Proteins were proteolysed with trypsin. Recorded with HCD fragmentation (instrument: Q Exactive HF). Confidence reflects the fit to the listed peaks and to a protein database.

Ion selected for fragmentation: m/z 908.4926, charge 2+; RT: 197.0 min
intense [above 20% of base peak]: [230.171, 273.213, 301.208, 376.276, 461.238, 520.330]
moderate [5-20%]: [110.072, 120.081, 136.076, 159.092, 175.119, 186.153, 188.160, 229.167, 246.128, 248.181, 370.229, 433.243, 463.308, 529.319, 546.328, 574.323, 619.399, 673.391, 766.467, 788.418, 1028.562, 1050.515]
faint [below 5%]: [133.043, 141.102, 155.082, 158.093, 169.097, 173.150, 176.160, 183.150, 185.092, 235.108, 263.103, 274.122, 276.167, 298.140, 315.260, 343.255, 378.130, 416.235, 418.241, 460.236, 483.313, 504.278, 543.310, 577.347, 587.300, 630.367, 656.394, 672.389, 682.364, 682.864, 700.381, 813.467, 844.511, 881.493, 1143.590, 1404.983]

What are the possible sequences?
(tmt)-AC(cam)IVDFDFVGSK(tmt), probability 0.99

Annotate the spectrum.
120.081 is Imm-F; 133.043 is Imm-C(cam); 230.171 is whole tag; 235.108 is DF-28 internal; 246.128 is C(cam)I-28 internal; 263.103 is DF internal; 273.213 is a1; 274.122 is C(cam)I internal; 301.208 is b1; 376.276 is y1; 378.130 is DFD internal; 433.243 is a2; 461.238 is b2; 463.308 is y2; 520.330 is y3; 546.328 is a3; 574.323 is b3; 619.399 is y4; 673.391 is b4; 766.467 is y5; 788.418 is b5; 881.493 is y6; 1028.562 is y7; 1050.515 is b7; 1143.590 is y8

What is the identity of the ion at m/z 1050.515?
m/z: 1050.515 | Ion: b7 | Description: the first 7 residues (ACIVDFD), charge 1+

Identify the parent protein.
60S acidic ribosomal protein P0 (EMIHUDRAFT_456254, R1D864), residues 24 to 35 (other genes whose proteins hold it: 1).

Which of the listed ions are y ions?
y1, y2, y3, y4, y5, y6, y7 and y8.

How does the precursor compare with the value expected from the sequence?
The theoretical value, m/z 908.4894, yields a relative error of +3.5 ppm.